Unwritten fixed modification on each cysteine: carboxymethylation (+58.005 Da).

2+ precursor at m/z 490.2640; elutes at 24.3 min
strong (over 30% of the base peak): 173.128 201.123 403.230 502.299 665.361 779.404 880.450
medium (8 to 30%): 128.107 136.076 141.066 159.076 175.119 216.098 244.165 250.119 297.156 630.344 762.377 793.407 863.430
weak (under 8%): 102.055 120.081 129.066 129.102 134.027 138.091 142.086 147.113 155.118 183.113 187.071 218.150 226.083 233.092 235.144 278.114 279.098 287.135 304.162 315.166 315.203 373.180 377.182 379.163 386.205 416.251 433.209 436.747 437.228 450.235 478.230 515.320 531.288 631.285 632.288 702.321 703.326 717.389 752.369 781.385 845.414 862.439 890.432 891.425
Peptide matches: {"VTNYVVER": "99%"}
PTMs: none
Bonds covered: 7 of 7
Residues whose order the peaks leave open: none
Peak identities:
102.055  imm. E
136.076  imm. Y
173.128  a2
175.119  y1
183.113  b2-H2O
201.123  b2
216.098  internal-TN
250.119  internal-NY-CO
278.114  internal-NY
287.135  y2-NH3
297.156  b3-H2O
304.162  y2
315.166  b3
377.182  internal-NYV
379.163  internal-TNY
386.205  y3-NH3
403.230  y3
450.235  a4
478.230  b4
502.299  y4
665.361  y5
762.377  y6-NH3
779.404  y6
862.439  y7-H2O
863.430  y7-NH3
880.450  y7

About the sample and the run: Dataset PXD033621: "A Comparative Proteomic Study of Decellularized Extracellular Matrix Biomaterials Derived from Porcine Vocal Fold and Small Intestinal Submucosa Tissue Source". The sample was sourced from Sus scrofa. Sample details: material: vocal fold; treatment: native (not decellularized). Protease used: trypsin. The mass spectrometer was Orbitrap Fusion.